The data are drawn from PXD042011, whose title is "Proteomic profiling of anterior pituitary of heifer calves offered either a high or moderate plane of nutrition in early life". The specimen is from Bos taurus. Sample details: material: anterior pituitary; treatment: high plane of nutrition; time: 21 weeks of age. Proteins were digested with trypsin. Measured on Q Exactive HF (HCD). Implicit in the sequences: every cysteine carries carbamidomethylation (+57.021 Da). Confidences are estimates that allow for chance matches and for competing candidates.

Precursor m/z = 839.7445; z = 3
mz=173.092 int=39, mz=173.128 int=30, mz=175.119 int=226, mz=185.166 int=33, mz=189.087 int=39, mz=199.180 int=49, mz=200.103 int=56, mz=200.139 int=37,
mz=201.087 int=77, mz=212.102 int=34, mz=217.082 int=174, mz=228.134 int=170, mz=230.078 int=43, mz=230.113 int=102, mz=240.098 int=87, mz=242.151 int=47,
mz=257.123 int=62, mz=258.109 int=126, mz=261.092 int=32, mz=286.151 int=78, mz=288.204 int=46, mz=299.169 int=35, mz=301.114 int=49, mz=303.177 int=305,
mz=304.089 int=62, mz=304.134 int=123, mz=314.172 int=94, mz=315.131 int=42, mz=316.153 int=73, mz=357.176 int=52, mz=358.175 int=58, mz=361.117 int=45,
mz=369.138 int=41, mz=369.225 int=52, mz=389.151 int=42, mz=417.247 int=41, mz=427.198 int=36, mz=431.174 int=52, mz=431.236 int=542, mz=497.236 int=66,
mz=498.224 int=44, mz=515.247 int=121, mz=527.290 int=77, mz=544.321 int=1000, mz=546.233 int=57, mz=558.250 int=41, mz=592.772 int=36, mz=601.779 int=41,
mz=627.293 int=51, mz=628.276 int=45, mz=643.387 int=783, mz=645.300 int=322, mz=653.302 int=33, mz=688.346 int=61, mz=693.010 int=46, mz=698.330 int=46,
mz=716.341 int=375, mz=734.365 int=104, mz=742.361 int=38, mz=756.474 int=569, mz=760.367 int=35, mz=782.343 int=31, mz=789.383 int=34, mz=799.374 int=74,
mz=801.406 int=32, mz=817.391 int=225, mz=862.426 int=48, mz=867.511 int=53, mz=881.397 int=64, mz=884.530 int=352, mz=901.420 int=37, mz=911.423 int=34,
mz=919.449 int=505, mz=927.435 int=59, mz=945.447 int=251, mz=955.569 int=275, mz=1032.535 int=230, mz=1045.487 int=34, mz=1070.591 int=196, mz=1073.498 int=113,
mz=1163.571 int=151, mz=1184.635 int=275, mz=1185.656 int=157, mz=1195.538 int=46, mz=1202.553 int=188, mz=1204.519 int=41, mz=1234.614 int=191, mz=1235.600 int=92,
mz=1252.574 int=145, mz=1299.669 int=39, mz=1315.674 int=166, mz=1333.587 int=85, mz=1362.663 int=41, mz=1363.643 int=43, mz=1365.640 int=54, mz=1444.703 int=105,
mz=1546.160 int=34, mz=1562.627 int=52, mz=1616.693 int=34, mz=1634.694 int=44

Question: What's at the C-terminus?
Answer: Arginine, symbol R.

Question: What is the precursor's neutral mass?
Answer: 2516.212 Da [(m/z − 1.00728) × 3].

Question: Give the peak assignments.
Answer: y1 at 175.119 | y2 at 303.177 | y3 at 431.236 | y4 at 544.321 | y5 at 643.387 | y6 at 756.474 | y7 at 884.530 | y8 at 955.569 | y9 at 1070.591 | y10 at 1184.635 | y11 at 1315.674 | y12 at 1444.703 | b2 at 286.151 | b4 at 546.233 | b5 at 645.300 | b6 at 716.341 | b7 at 817.391 | b8 at 945.447 | b9 at 1073.498 | b10 at 1202.553 | b10^2+ at 601.779 | b11 at 1333.587 | y4-NH3 at 527.290 | y7-NH3 at 867.511 | b5-H2O at 627.293 | b5-NH3 at 628.276 | b6-H2O at 698.330 | b7-H2O at 799.374 | b8-H2O at 927.435 | b10-H2O^2+ at 592.772 | a6 at 688.346 | int AT at 173.092 | int AQ at 200.103 | int TQ-H2O at 212.102 | int ND at 230.078 | int TQ at 230.113 | int QE-H2O at 240.098 | int QL at 242.151 | int QQ at 257.123 | int QE at 258.109 | int EM at 261.092 | int NDA at 301.114 | int DAQ at 315.131 | int TQQ at 358.175 | int MND at 361.117 | int QEM at 389.151

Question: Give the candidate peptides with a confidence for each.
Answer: EREMVATQQEMNDAQLVLQQR - 99%

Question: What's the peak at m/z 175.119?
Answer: m/z 175.119, ion y1, the last residue (R), charge 1+.

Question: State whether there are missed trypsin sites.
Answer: The number of missed sites is 1: after R2.